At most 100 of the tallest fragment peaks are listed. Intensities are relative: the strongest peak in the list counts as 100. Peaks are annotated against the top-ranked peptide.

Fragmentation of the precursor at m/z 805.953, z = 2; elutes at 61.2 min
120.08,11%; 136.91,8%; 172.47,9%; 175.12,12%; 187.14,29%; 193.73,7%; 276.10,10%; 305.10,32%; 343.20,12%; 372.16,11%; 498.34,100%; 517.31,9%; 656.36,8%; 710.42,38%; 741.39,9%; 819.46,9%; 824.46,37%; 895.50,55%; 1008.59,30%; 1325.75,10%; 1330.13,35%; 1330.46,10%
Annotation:
y1: 175.12
a2: 187.14
internal QM(ox): 276.10
b3: 343.20
y4: 498.34
y6: 710.42
y7: 824.46
y8: 895.50
y9: 1008.59
Top hit: TIQM(ox)LLANPDPILR
Match probability: 99%
Mods: oxidation on M4; Theoretical neutral mass: 1609.8862 Da; Bonds covered: 7 of 13; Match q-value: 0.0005; Protein: 26S proteasome regulatory subunit RPN2 (SMACR_08623, A0A8S8ZDR2); Location: 644-657; Residues the ladder does not order: T1-Q3, M4-L5, P9-D10, P11-L13

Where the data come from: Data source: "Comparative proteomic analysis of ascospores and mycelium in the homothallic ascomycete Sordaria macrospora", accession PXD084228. Derived from Sordaria macrospora. Sample details: genotype: wild type; medium: SWG medium. Protein cleavage by trypsin. Acquisition: HCD on Q Exactive HF.